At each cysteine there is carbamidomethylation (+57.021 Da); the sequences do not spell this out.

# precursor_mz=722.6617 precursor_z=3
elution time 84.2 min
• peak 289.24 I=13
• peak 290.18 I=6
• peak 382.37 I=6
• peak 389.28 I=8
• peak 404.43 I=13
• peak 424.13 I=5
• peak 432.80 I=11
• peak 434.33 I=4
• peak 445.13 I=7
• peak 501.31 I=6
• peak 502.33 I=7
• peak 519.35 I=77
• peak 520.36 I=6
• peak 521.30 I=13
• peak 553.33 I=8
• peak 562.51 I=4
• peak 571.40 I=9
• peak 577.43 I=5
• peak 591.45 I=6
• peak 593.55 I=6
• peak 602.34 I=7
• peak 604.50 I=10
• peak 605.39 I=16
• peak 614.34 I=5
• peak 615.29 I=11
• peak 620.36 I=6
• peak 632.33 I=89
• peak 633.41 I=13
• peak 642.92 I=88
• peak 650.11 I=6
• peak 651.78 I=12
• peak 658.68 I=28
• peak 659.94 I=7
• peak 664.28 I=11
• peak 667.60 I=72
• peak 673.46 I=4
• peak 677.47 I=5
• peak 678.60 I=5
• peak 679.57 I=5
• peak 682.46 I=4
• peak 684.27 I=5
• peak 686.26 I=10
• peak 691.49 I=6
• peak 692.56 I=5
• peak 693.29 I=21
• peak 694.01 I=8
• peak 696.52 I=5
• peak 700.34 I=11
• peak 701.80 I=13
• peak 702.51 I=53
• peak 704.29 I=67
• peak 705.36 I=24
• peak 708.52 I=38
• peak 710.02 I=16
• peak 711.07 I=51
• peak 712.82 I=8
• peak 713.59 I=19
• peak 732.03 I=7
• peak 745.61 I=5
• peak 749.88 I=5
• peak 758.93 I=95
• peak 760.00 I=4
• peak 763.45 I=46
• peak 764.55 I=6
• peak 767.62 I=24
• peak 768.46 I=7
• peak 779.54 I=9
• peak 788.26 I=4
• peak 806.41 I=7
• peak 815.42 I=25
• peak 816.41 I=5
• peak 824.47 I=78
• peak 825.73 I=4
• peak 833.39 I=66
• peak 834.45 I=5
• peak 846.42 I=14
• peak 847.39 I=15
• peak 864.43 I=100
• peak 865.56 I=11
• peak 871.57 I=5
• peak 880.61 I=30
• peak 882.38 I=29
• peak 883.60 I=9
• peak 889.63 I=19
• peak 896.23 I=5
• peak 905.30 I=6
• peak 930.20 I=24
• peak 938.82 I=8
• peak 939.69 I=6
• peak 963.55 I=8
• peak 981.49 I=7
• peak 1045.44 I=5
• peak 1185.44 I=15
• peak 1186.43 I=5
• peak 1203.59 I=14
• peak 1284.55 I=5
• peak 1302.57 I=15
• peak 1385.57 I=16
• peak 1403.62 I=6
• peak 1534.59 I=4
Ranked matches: {"TGMVSDIEPDGTVTMLDDNR": "very high, 99%"}
Mods: none | Formula: C87H144N24O36S2 | Calculated mass: 2164.9616 Da | Precursor error: +0.7 ppm | Share of listed intensity explained: 71% | Protein match: Ubiquitin-activating enzyme E1 1 (UBA1, P22515) | Observed mass: 2164.963 Da | Residues whose order the peaks leave open: T1-M3, S5-D6, P9-D10, G11-T12, N19-R20
Peaks accounted for: {"y7": 864.43, "b15-H2O 2+": 758.93, "y5": 632.33, "b13-H2O 2+": 642.92, "b16 2+": 824.47, "y4": 519.35, "y12 2+": 667.60, "b7": 704.29, "b8": 833.39, "b14 2+": 702.51, "y6": 763.45, "y16-H2O 2+": 880.61, "b17 2+": 882.38, "b8-H2O or b16-H2O 2+": 815.42, "b7 iso1": 705.36, "b14-H2O 2+": 693.29, "y16 2+": 889.63, "b14-H2O": 1385.57, "y7-NH3": 847.39, "b13": 1302.57, "b12-H2O": 1185.44, "b12": 1203.59, "y5 iso1": 633.41, "y3": 404.43, "y2": 289.24, "b13 2+": 651.78, "y7 iso1": 865.56, "y7 2+": 432.80, "y5-NH3": 615.29, "b7-H2O": 686.26, "y14-H2O 2+": 779.54, "y17 2+": 938.82, "b4": 389.28, "y8": 963.55, "y13 2+": 732.03, "b12 2+": 602.34, "b6": 591.45, "y4-H2O": 501.31, "b14": 1403.62, "y6 iso1": 764.55, "y6 2+": 382.37, "y4 iso1": 520.36, "b8 iso1": 834.45, "b10": 1045.44, "b12-H2O iso1": 1186.43, "y5-H2O": 614.34, "b15": 1534.59}

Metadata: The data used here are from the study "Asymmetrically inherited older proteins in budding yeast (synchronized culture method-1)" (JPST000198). This one is from Saccharomyces cerevisiae. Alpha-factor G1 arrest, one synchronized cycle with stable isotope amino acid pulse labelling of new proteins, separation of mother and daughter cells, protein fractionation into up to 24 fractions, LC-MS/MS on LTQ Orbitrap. Sample details: material: mother cells; treatment: alpha-factor synchronization; time: one cell cycle after G1 release; fraction: fraction 1. The proteins had been digested by trypsin. These spectra were measured on LTQ Orbitrap. Fragment tolerance: 0.5 m/z.